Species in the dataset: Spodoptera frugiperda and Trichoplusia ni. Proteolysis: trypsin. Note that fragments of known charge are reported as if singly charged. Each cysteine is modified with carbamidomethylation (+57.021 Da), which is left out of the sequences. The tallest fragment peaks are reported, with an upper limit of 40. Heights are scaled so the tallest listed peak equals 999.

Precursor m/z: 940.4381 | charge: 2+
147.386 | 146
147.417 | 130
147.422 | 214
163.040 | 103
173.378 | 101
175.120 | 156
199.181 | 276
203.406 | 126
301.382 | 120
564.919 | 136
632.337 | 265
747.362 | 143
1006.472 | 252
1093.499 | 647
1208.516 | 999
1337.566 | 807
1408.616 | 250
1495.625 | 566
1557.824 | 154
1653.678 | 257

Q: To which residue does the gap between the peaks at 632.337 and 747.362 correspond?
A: Here the gap is 115.025, a match for aspartate (D) with its residue mass of 115.027.

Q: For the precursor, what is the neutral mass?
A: It is 1878.862 Da, since (m/z − 1.00728) × 2 gives that value.

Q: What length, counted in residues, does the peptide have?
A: Residues: 17.

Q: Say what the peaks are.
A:
ion	m/z
y1	175.120
y5	632.337
y6	747.362
y8	1006.472
y9	1093.499
y10	1208.516
y11	1337.566
y12	1408.616
y13	1495.625
y15	1653.678
a2	199.181

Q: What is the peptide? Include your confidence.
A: LISASAEN[+0.9840]SMQDSIQER, probability 99%

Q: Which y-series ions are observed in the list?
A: y1, y5, y6, y8, y9, y10, y11, y12, y13 and y15.